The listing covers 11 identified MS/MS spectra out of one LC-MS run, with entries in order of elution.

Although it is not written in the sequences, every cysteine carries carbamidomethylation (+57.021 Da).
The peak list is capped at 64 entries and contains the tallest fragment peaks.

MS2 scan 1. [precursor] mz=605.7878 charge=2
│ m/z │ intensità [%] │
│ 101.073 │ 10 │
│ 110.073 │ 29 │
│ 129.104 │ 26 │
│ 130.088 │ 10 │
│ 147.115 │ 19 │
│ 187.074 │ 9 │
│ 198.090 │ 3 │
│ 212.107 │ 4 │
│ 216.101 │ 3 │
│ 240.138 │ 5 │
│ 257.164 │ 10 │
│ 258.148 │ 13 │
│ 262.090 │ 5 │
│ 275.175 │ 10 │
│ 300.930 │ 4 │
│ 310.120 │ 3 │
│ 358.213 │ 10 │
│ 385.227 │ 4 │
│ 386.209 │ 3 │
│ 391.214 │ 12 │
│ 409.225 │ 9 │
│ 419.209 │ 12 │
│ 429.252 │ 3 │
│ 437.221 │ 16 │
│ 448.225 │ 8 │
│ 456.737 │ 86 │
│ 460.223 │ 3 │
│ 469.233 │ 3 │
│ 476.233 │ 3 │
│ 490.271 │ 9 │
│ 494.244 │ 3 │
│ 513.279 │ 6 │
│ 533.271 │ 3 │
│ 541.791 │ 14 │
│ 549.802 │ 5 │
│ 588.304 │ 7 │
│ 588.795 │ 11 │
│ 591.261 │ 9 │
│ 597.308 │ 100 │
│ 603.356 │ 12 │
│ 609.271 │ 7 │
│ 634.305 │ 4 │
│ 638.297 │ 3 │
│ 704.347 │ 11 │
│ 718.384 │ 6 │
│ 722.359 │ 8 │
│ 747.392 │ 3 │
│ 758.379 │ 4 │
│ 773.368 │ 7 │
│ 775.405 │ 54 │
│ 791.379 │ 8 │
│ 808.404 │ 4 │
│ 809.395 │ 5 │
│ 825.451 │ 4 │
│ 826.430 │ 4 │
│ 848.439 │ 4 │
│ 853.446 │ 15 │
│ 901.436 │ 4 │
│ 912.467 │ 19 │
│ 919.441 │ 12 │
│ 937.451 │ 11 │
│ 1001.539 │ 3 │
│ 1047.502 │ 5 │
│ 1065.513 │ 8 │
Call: M[+15.9949]NTTINM[+15.9949]TPR
Reliability: 0.90
From protein: ATP-dependent protease ATPase subunit HslU (hslU, A0AAW8RD43)
Species: Carnobacterium divergens
Measured neutral mass: 1209.561 Da
Explained peaks: b2 (262.090) | y5 (634.305) | y6 (747.392) | y7 (848.439)

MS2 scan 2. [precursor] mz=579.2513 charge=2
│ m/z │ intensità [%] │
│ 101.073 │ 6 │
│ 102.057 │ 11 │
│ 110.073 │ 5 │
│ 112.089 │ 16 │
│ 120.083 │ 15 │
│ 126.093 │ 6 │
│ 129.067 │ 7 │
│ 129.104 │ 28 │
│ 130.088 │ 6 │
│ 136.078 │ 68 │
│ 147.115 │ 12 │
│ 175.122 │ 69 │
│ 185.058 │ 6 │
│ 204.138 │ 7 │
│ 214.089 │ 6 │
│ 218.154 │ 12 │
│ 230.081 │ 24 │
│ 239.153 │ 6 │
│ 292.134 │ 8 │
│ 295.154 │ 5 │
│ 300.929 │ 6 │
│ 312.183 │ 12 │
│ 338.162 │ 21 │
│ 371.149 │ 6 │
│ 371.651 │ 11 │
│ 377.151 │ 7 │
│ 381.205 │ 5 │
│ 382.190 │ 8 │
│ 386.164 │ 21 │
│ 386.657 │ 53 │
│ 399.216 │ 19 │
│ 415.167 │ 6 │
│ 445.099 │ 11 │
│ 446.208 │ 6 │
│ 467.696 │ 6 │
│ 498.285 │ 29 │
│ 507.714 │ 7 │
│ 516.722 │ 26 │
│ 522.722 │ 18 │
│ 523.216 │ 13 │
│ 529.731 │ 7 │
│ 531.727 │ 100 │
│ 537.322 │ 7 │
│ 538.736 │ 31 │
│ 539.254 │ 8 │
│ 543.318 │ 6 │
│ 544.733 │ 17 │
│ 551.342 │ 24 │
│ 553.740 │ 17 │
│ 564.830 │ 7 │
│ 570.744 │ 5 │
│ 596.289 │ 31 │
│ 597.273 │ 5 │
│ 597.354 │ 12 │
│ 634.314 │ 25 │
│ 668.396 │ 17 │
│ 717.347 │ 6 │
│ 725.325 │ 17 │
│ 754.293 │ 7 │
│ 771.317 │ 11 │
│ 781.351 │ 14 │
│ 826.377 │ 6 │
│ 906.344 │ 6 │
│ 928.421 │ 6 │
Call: DNFM[+15.9949]SAEEAK
Reliability: 0.90
From protein: ATP-dependent Clp protease proteolytic subunit (clpP, A0A2R7ZYR3)
Species: Carnobacterium divergens
Measured neutral mass: 1156.488 Da
Explained peaks: imm(E) (102.057) | imm(F) (120.083) | y1-H2O (129.104) | y1-NH3 (130.088) | y1 (147.115) | y2 (218.154) | b2 (230.081) | b3 (377.151) | precursor-NH3^2 (570.744) | y6 (634.314) | y7-CH4SO (717.347) | y7 (781.351) | y8 (928.421)

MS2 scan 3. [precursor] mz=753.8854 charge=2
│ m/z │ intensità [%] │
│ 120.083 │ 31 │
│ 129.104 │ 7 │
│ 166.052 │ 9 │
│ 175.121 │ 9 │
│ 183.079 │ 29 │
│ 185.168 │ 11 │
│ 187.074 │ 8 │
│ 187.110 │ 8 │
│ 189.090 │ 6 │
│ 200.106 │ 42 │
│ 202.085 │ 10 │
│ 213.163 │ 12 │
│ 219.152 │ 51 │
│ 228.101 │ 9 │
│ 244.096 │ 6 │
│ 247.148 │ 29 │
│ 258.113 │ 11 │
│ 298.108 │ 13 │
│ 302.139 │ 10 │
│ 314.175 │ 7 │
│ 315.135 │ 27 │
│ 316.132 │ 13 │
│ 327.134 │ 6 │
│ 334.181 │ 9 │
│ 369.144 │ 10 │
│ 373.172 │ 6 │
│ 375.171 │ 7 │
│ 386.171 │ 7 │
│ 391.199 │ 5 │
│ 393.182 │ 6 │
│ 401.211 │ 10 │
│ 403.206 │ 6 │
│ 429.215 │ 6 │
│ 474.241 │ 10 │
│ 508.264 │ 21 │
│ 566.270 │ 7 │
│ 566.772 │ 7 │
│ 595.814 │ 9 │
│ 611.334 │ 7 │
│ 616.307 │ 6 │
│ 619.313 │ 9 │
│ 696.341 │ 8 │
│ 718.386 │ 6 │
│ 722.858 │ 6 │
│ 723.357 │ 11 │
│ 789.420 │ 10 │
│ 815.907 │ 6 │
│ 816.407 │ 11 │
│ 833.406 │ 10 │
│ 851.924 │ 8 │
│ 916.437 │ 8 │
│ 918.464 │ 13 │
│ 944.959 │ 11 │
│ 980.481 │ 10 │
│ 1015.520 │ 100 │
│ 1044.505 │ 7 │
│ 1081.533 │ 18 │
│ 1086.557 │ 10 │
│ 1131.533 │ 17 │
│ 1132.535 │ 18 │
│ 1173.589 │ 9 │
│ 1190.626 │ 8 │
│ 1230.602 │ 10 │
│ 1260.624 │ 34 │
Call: FVSSAPEAVVESER
Reliability: 0.99
From protein: Valine--tRNA ligase (valS, A0AAW8RCY7)
Species: Carnobacterium divergens
Measured neutral mass: 1505.756 Da
Explained peaks: imm(F) (120.083) | y1 (175.121) | int VS (187.110) | a2 (219.152) | b2 (247.148) | b3 (334.181) | y3 (391.199) | b4-H2O (403.206) | b5-H2O (474.241) | y9^2 (508.264) | y5 (619.313) | y6 (718.386) | y7 (789.420) | y8 (918.464) | y9 (1015.520) | y10 (1086.557) | y11 (1173.589) | y12 (1260.624)

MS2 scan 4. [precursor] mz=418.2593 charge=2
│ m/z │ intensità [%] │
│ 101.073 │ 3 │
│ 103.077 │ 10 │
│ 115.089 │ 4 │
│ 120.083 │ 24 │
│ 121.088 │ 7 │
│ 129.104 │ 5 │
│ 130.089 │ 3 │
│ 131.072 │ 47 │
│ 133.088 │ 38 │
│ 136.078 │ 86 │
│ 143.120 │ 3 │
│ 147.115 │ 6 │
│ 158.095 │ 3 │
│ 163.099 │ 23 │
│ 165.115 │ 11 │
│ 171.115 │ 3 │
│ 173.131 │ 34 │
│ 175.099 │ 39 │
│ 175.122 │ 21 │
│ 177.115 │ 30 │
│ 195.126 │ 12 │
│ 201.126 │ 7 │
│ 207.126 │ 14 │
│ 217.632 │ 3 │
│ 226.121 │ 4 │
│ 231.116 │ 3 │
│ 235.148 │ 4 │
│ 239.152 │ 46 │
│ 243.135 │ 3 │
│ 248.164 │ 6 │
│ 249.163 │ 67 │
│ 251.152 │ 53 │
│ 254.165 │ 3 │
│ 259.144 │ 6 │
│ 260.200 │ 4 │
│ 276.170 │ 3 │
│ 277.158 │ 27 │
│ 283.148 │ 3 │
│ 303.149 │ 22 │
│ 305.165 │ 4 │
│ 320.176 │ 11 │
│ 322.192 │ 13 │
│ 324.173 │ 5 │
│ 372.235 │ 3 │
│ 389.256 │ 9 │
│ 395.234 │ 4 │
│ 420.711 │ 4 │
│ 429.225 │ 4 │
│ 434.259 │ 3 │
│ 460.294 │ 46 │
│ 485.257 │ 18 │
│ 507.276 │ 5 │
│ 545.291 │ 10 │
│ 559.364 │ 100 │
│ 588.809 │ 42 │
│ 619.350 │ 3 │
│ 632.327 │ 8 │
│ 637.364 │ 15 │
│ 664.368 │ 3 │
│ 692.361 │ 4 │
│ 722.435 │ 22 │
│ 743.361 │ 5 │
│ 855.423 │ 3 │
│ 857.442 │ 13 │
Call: LYVALTR
Reliability: 0.90
Measured neutral mass: 834.504 Da
Explained peaks: imm(Y) (136.078) | y1-NH3 (158.095) | y1 (175.122) | a2 (249.163) | y2 (276.170) | b2 (277.158) | y3 (389.256) | y4 (460.294) | y5 (559.364) | y6 (722.435)

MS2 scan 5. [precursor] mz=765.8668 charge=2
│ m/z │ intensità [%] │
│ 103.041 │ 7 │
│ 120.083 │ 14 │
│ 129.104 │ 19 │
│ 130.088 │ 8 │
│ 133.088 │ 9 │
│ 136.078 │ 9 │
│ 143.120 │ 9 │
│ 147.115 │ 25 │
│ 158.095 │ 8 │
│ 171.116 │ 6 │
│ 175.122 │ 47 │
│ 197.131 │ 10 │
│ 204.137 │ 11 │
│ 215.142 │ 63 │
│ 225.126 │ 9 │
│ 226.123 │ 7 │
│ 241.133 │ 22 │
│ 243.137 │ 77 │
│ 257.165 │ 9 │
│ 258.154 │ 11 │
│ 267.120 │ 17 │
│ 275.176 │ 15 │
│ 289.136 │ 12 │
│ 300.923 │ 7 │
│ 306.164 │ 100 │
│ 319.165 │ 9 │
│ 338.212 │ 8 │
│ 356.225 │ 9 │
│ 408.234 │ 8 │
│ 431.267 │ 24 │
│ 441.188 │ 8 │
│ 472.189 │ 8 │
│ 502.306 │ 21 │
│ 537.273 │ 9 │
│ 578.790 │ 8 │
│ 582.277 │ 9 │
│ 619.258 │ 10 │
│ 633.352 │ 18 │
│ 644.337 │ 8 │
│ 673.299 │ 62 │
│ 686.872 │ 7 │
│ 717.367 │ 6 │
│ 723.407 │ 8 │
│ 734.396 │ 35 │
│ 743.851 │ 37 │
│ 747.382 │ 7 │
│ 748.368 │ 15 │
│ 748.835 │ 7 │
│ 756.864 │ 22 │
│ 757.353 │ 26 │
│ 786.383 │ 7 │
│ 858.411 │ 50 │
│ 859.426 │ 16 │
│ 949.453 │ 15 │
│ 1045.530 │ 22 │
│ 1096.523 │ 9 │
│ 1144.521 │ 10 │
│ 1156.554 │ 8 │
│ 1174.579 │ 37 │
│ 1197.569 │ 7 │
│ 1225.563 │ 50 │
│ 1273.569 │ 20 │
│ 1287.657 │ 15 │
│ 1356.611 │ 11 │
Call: TREGNDLYFEMR
Reliability: 0.99
From protein: ATP synthase subunit beta (atpD, A0AAW8R8P2)
Species: Carnobacterium divergens
Measured neutral mass: 1529.719 Da
Explained peaks: imm(F) (120.083) | imm(Y) (136.078) | y1-NH3 (158.095) | y1 (175.122) | b2-NH3 (241.133) | y2-NH3 (289.136) | y2 (306.164) | y4 (582.277) | b6 (673.299) | precursor-H2O^2 (756.864) | precursor-NH3^2 (757.353) | b7 (786.383) | b8 (949.453) | b9 (1096.523) | y9 (1144.521) | a10 (1197.569) | b10 (1225.563) | y10 (1273.569) | b11 (1356.611)

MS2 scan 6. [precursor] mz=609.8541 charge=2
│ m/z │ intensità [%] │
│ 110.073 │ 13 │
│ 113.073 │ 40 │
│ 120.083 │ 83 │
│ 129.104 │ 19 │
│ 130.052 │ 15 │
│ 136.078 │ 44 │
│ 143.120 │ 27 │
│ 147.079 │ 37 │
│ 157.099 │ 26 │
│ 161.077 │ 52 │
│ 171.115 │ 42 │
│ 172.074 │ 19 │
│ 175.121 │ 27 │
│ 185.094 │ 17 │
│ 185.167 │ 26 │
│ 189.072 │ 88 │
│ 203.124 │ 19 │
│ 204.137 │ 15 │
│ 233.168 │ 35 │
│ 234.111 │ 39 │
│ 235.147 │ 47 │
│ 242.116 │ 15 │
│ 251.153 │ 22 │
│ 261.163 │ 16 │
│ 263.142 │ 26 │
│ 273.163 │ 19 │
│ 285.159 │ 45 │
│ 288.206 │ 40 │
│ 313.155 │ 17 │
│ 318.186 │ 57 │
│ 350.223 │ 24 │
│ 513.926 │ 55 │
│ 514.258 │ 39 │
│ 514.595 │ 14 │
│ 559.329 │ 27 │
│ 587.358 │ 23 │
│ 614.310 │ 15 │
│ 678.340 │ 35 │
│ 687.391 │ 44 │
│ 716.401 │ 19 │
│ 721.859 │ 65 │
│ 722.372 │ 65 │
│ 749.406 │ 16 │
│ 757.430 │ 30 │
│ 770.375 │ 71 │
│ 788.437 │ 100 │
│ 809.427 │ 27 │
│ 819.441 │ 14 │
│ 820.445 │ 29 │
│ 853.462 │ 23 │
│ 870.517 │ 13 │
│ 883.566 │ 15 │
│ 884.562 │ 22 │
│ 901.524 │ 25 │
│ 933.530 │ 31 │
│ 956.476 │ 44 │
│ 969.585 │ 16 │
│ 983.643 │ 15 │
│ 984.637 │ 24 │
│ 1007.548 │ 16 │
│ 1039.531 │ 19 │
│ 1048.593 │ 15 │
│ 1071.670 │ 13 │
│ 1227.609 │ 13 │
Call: VAFITGAGQGIGK
Reliability: 0.99
Measured neutral mass: 1217.694 Da
Explained peaks: imm(F) (120.083) | y1-H2O (129.104) | a2 (143.120) | b2 (171.115) | y2 (204.137) | b3 (318.186) | y6 (559.329) | y8 (687.391) | y9 (788.437) | y10 (901.524) | y11 (1048.593)
Probable second peptide in the scan: GMVPSGASTGEHEAVELR/3 at m/z 609.64, with y1 (175.121) | b2 (189.072) | y2 (288.206) | y5 (587.358) | y6 (716.401) | y7 (853.462) | y9 (1039.531) | y11 (1227.609)

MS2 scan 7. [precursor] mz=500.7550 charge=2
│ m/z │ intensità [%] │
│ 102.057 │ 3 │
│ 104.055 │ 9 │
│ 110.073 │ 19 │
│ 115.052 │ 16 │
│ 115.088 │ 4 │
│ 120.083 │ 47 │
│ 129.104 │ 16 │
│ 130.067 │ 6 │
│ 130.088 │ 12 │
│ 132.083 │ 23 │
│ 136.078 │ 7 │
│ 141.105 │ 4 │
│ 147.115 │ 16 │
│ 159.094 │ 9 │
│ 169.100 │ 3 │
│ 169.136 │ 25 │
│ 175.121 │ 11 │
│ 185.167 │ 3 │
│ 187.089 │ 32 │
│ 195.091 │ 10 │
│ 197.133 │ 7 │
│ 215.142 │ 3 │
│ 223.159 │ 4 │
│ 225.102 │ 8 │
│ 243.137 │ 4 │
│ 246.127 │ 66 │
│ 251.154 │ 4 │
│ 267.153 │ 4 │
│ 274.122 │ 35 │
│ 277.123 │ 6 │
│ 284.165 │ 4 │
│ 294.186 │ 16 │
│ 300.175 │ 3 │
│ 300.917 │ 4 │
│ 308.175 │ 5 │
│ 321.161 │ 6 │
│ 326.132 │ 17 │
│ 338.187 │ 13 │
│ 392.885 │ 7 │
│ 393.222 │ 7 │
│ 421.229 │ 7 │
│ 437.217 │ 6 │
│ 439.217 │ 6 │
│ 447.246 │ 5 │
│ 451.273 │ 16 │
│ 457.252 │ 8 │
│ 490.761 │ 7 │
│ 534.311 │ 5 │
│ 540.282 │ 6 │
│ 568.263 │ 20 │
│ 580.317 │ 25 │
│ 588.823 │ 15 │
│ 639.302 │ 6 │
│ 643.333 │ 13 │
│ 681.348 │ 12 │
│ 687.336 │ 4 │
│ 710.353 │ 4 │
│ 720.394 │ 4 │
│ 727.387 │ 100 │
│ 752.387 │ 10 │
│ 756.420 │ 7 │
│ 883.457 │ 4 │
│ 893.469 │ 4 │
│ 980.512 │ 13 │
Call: SWFELYR
Reliability: 0.99
From protein: Site-specific integrase (CKN69_00785, A0A5F0MQS0)
Species: Carnobacterium divergens
Measured neutral mass: 999.495 Da
Explained peaks: imm(E) (102.057) | imm(F) (120.083) | imm(Y) (136.078) | imm(W) (159.094) | y1 (175.121) | int EL-CO (215.142) | int EL (243.137) | a2 (246.127) | b2 (274.122) | int FE (277.123) | y2-NH3 (321.161) | y2 (338.187) | y3 (451.273) | y4 (580.317) | y5 (727.387)

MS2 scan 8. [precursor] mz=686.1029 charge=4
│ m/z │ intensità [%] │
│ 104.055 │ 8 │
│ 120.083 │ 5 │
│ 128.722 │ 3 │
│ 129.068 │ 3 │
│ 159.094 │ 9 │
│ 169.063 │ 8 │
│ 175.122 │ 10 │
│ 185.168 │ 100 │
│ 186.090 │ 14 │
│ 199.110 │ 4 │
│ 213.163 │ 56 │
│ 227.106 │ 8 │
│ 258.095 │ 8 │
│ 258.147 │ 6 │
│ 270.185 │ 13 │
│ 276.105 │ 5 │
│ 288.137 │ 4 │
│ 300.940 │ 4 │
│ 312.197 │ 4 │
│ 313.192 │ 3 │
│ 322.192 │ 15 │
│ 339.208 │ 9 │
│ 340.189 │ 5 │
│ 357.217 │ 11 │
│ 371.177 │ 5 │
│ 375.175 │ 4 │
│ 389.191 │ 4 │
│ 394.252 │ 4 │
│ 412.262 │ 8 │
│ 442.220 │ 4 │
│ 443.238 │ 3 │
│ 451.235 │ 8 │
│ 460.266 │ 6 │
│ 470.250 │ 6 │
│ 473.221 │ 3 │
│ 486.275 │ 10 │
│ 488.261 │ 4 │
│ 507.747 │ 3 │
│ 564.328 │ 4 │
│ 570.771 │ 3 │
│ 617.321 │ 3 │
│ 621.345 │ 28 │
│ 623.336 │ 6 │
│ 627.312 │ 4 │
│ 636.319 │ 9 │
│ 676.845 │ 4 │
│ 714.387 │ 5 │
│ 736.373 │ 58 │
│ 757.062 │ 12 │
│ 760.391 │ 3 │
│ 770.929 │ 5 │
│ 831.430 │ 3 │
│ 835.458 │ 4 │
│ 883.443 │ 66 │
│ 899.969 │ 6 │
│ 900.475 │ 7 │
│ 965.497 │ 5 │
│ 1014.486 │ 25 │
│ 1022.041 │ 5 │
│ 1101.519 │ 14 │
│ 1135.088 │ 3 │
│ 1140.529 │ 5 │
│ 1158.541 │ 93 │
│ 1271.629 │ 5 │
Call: GQWTPELMEELNQQLLAHHPVDR
Reliability: 0.99
From protein: Peptidase U32 (CKN69_04770, A0A7Z8G4Z5)
Species: Carnobacterium divergens
Measured neutral mass: 2740.382 Da
Explained peaks: imm(M) (104.055) | imm(W) (159.094) | b2-NH3 (169.063) | y1 (175.122) | b2 (186.090) | b4 (473.221) | y4 (486.275) | y5 (623.336) | y12^2 (714.387) | y19^3 (757.062) | y6 (760.391) | y13^2 (770.929) | y7 (831.430) | y14^2 (835.458) | y15^2 (899.969) | y15^2 iso1 (900.475) | y16^2 (965.497) | y17^2 (1022.041) | y19^2 (1135.088)
Probable second peptide in the scan: VLGSMFDGIEFR/2 at m/z 685.85, with b2 (213.163) | b3 (270.185) | y2 (322.192) | b4 (357.217) | y3 (451.235) | b5 (488.261) | y5 (621.345) | y6 (736.373) | y7 (883.443) | y8 (1014.486) | y9 (1101.519) | y10 (1158.541) | y11 (1271.629)

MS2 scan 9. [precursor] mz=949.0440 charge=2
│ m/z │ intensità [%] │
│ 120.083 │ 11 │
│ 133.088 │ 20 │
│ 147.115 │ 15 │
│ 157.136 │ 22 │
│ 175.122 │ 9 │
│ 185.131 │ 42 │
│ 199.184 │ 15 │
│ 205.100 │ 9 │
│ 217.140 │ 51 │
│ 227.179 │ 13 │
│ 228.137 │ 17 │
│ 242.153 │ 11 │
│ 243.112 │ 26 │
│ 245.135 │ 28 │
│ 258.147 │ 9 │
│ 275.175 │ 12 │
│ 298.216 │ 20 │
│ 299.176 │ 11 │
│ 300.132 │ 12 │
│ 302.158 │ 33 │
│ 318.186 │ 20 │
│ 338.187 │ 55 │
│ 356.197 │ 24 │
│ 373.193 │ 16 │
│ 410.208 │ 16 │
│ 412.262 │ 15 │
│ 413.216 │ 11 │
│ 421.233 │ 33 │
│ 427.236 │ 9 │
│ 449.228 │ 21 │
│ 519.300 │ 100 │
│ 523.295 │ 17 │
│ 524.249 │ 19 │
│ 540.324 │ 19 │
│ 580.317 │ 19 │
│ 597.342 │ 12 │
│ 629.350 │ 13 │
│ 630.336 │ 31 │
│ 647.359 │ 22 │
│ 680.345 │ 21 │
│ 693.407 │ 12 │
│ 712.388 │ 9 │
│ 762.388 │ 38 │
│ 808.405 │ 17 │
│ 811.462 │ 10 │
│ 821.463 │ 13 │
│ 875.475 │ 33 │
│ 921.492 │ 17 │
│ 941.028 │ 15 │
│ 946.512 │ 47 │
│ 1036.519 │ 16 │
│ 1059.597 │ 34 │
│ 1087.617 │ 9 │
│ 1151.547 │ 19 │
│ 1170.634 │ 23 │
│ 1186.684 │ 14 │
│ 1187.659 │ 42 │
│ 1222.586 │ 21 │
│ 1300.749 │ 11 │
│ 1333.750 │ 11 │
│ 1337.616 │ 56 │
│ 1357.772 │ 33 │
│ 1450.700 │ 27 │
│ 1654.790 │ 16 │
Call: ALLNQGIQLAIDQPFQK
Reliability: 0.99
From protein: N-acetyltransferase domain-containing protein (CKN69_08830, A0A7Z8G4Z1)
Species: Carnobacterium divergens
Measured neutral mass: 1896.073 Da
Explained peaks: imm(F) (120.083) | y1 (147.115) | a2 (157.136) | b2 (185.131) | int LL-CO (199.184) | int LL (227.179) | int LN (228.137) | int IQ (242.153) | int NQ (243.112) | y2-NH3 (258.147) | y2 (275.175) | b3 (298.216) | int QGI (299.176) | int NQG (300.132) | int LNQ (356.197) | int QPF (373.193) | b4 (412.262) | int QGIQ (427.236) | y4 (519.300) | b5-NH3 (523.295) | b5 (540.324) | b6-NH3 (580.317) | b6 (597.342) | y5-NH3 (630.336) | y5 (647.359) | b7-NH3 (693.407) | y6 (762.388) | b8-NH3 (821.463) | y7 (875.475) | y8 (946.512) | y9 (1059.597) | y10-NH3 (1170.634) | y10 (1187.659) | y11 (1300.749) | y12 (1357.772)
Probable second peptide in the scan: MIGFIDADDIQGVADYR/2 at m/z 949.96, with y1 (175.122) | b2 (245.135) | b3 (302.158) | y2 (338.187) | b4 (449.228) | y6 (680.345) | y7 (808.405) | y8 (921.492) | y9 (1036.519) | y10 (1151.547) | y11 (1222.586) | y12 (1337.616) | y13 (1450.700) | y15 (1654.790)

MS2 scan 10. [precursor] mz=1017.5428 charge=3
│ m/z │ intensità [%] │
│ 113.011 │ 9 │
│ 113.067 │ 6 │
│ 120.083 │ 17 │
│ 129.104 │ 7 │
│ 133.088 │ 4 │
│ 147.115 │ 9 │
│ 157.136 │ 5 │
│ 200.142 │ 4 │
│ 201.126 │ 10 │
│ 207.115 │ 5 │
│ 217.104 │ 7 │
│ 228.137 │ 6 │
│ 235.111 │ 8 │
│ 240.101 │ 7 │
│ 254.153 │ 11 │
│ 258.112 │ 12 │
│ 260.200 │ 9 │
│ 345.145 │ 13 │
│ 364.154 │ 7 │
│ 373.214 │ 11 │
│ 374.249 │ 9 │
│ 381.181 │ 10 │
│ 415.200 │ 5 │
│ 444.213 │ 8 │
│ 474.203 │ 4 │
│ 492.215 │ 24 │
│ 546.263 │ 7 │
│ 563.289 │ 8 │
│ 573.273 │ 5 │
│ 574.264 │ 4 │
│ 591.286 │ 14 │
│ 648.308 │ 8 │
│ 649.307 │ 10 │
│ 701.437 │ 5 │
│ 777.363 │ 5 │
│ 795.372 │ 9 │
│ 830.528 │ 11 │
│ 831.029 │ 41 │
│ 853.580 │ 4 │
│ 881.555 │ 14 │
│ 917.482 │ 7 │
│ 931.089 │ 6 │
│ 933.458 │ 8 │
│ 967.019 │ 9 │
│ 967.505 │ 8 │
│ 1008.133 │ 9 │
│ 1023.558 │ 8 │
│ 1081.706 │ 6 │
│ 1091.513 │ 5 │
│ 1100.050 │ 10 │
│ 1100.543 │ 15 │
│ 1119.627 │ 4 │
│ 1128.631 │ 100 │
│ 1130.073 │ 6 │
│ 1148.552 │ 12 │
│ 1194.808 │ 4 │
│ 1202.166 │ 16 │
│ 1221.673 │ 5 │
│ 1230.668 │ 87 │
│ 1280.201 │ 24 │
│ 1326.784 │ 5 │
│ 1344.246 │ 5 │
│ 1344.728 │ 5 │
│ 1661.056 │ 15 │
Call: FSEQVGFPLIVRPAFTLGGTGGGICDNLK
Reliability: 0.99
From protein: Carbamoyl phosphate synthase large chain (carB, A0A7Z8G4P0)
Species: Carnobacterium divergens
Measured neutral mass: 3049.607 Da
Explained peaks: imm(F) (120.083) | y1-H2O (129.104) | y1 (147.115) | int QV-CO (200.142) | a2 (207.115) | b2-H2O (217.104) | int QV (228.137) | b2 (235.111) | int EQ-H2O (240.101) | int EQ (258.112) | y2 (260.200) | int SEQ (345.145) | b3 (364.154) | y3 (374.249) | int SEQV (444.213) | b4-H2O (474.203) | b4 (492.215) | y11^2 (546.263) | a5 (563.289) | b5-H2O (573.273) | b5-NH3 (574.264) | b5 (591.286) | b6 (648.308) | y5 (649.307) | b7-H2O (777.363) | b7 (795.372) | y18^2 (917.482) | y9 (933.458) | y19^2 (967.019) | y20^2 (1023.558) | y22-H2O^2 (1119.627) | y22^2 (1128.631) | y12 (1148.552) | y23^2 (1202.166) | y24-H2O^2 (1221.673) | y24^2 (1230.668) | y25^2 (1280.201) | y26^2 (1344.246)

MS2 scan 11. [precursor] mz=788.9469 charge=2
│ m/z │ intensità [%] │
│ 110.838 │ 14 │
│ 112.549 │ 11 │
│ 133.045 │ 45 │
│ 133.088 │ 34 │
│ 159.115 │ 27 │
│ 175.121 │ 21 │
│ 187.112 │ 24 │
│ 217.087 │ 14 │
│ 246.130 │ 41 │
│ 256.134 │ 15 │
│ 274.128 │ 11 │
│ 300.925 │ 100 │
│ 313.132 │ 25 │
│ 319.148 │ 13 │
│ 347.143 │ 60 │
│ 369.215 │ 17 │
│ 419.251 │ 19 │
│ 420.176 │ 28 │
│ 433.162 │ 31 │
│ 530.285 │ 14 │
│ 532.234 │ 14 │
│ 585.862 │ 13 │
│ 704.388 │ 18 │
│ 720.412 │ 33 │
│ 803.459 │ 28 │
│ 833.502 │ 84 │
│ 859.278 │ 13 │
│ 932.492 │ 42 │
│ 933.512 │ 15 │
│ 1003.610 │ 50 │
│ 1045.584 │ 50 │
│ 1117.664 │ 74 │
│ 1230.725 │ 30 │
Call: SVCINGIITSILMR
Reliability: 0.90
Measured neutral mass: 1575.879 Da
Explained peaks: imm(C(cam)) (133.045) | a2 (159.115) | y1 (175.121) | b2 (187.112) | a3 (319.148) | b3 (347.143) | y3 (419.251) | y6 (720.412) | y7 (833.502) | y9 (1003.610) | y10 (1117.664) | y11 (1230.725)
Probable second peptide in the scan: DTTDVIEVMEAVVR/2 at m/z 788.91, with b2 (217.087) | b4 (433.162) | b5 (532.234) | y6 (704.388) | y7 (803.459) | y8 (932.492) | y9 (1045.584)

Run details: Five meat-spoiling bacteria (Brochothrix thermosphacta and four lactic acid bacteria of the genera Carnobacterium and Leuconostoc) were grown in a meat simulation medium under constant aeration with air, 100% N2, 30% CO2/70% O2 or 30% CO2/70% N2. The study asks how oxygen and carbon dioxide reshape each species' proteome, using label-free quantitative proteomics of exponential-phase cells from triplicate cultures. Proteins were proteolysed with trypsin. The spectra come from Q Exactive HF-X, and fragmentation was by HCD.